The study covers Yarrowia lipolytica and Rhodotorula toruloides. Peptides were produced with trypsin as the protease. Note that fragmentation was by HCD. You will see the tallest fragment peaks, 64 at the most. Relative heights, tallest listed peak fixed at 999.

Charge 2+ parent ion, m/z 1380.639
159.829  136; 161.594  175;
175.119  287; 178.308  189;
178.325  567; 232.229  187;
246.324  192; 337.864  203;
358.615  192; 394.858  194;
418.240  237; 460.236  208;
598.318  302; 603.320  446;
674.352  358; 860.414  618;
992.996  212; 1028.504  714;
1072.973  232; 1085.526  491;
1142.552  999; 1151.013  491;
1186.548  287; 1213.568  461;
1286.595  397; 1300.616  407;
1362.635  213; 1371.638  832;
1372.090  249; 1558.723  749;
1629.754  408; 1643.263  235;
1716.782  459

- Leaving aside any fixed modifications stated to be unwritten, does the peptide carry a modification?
  No, none to report.

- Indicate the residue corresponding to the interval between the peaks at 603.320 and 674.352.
  Peak-to-peak difference 71.032; matches alanine (A), residue mass 71.037.

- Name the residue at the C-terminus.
  Arginine, R.

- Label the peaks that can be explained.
  y13 = 1142.55 | prec-H2O^2 = 1371.64 | y18 = 1558.72 | y11 = 1028.50 | y9 = 860.41 | y27^2 = 1151.01 | y12 = 1085.53 | y14 = 1213.57 | y20 = 1716.78 | y6 = 603.32 | y19 = 1629.75 | y15 = 1300.62 | y30^2 = 1286.60 | y7 = 674.35 | b7-H2O = 598.32 | y28^2 = 1186.55 | y1 = 175.12 | y4 = 418.24 | y25^2 = 1072.97 | b5 = 460.24

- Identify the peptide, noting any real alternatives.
  * TSSLAGVNADGASAGSNSAGGPAGEAGQTAAR | 0.99

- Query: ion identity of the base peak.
  m/z 1142.552 represents y13, namely the last 13 residues (GGPAGEAGQTAAR), charge 1+.

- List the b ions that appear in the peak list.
  b5.

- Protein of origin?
  Chitin synthase activator (AAT19DRAFT_11639, A0A2S9ZW51, Rhodotorula toruloides), residues 24 to 55 (not unique: other genes encoding it, 1).

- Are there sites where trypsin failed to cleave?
  It has none.